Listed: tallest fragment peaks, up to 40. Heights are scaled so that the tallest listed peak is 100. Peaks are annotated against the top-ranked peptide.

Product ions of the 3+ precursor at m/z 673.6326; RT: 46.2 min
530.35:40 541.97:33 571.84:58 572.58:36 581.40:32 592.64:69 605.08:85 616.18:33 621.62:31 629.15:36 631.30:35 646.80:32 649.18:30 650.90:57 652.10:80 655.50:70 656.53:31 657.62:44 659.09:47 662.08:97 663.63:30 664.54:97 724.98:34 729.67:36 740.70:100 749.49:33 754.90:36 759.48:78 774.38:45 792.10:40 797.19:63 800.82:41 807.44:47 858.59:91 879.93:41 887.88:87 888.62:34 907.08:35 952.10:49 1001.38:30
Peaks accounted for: y4+ (530.35), y6+ +ND (759.48), y7+ +V (858.59), y14++ (887.88), b9++ (581.40)
Shortlist:
  DELM[Oxidation]QHM[Oxidation]DEVNDELIR, 0.90
Mods: oxidation on M4 and oxidation on M7 | Calculated mass: 2017.8721 Da | Precursor mass error: +1.9 ppm | Matched intensity: 16% | Cleavages seen: 4 of 15 | Taxon: Homo sapiens | Precursor neutral mass: 2017.876 Da

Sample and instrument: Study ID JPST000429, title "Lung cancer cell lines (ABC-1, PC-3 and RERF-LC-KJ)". Sampled organism(s): Homo sapiens. Sample conditions: strain: RERF-LC-KJ; material: cells; health: lung adenocarcinoma. The digest was prepared with trypsin. The fragmentation method was CID, and the measurements were made on LTQ Orbitrap. Fragment m/z values are accurate only to about 0.5.